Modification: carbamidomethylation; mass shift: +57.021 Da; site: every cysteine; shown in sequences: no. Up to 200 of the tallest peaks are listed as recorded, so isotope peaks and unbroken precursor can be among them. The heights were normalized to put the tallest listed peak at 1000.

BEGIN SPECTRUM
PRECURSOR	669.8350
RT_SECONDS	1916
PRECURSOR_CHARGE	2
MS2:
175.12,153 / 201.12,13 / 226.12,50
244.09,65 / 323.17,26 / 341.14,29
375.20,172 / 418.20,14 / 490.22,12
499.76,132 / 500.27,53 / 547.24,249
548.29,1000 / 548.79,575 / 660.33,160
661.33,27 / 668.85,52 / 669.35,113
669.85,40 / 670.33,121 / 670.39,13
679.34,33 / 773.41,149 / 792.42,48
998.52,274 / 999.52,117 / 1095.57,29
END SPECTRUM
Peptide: AGDPPQLIGDAER
Probability correct: 99%
Calculated mass: 1337.6575 Da | Precursor mass error: -1.6 ppm | Intensity explained: 90% | Bond coverage: 8 of 12 | Observed mass: 1337.655 Da
Fragment matches: {"175.12": "y1", "226.12": "int. PQ", "244.09": "b3", "323.17": "int. PPQ", "341.14": "b4", "375.20": "y3", "490.22": "y4", "499.76": "y9++", "500.27": "y9++ 13C", "547.24": "y5", "548.29": "y10++", "548.79": "y10++ 13C", "660.33": "y6", "661.33": "y6 13C", "679.34": "b7", "773.41": "y7", "792.42": "b8", "998.52": "y9", "999.52": "y9 13C", "1095.57": "y10"}

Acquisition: Conditions of this sample: organism: Homo sapiens; material: dental calculus (ancient). Peptides were generated by digestion with trypsin. Mass spectrometer: Q Exactive HF.